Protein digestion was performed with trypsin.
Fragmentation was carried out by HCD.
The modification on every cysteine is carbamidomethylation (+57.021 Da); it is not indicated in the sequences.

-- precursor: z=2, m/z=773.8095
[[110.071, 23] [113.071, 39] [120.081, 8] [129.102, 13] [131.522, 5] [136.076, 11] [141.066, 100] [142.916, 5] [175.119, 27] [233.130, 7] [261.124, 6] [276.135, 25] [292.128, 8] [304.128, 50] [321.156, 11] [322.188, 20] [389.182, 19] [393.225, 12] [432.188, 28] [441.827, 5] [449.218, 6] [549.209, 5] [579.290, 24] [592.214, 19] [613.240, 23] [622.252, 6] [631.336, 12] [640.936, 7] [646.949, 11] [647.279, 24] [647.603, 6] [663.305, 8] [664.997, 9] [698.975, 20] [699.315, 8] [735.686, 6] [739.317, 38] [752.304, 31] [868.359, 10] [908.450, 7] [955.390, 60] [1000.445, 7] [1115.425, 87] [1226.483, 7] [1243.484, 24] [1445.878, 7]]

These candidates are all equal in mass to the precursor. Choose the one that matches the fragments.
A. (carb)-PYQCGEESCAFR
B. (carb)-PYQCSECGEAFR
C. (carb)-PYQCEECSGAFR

Option: B; peptide: (carb)-PYQCSECGEAFR. b and y ions matched in the spectrum: 11 for A, 14 for B and 11 for C.

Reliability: 99%
Assignments: 141.066 -> b1 | 1115.425 -> y9 | 955.390 -> y8 | 304.128 -> b2 | 113.071 -> a1 | 739.317 -> y6 | 432.188 -> b3 | 175.119 -> y1 | 276.135 -> a2 | 579.290 -> y5 | 1243.484 -> y10 | 613.240 -> y10-H2O 2+ | 322.188 -> y2 | 592.214 -> b4 | 393.225 -> y3 | 136.076 -> imm Y | 868.359 -> y7 | 120.081 -> imm F | 292.128 -> int(YQ) | 622.252 -> y10 2+ | 549.209 -> y9-H2O 2+